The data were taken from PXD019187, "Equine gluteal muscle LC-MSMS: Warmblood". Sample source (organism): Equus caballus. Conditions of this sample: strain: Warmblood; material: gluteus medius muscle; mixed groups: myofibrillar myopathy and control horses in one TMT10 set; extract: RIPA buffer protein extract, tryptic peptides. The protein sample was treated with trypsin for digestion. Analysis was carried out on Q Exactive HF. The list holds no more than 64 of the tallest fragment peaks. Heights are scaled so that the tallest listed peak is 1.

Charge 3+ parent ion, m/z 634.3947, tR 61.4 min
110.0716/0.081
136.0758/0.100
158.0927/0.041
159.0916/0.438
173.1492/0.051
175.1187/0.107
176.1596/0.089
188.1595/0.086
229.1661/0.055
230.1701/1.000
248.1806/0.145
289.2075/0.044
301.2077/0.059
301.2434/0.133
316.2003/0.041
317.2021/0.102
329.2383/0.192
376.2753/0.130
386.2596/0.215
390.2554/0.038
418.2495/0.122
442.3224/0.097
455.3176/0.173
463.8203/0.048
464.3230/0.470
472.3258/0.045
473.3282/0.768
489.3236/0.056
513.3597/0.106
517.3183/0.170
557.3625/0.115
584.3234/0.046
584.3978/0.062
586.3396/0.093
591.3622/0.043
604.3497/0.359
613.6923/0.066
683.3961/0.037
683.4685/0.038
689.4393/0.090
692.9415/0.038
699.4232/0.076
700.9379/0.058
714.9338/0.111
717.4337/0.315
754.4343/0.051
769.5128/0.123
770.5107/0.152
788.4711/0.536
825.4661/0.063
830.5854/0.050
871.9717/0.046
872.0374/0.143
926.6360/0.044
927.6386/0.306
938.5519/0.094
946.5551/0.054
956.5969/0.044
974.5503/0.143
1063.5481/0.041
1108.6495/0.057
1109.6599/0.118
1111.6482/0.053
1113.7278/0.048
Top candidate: [+229.1629]-STVSLAWPK[+229.1629]PK[+229.1629], probability 0.99
Formula: C81[13C]12H152N17[15N]3O21
Share of listed intensity explained: 66%
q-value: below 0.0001
From protein: Titin (TTN, A0A5F5PKC5)
Measured neutral mass: 1900.162 Da
Residues whose order the peaks leave open: none
Fragment matches: 376.2753: y1+; 473.3282: y2+; 830.5854: y3+; 927.6386: y4+; 464.3230: y4++; 1113.7278: y5+; 557.3625: y5++; 692.9415: y8++; 317.2021: b1+; 418.2495: b2+; 517.3183: b3+; 604.3497: b4+; 717.4337: b5+; 788.4711: b6+; 974.5503: b7+; 714.9338: b9++; 455.3176: y2-H2O+; 586.3396: b4-H2O+; 699.4232: b5-H2O+; 289.2075: a1+; 390.2554: a2+; 489.3236: a3+; 689.4393: a5+; 946.5551: a7+; 159.0916: immonium W; 230.1701: tag ion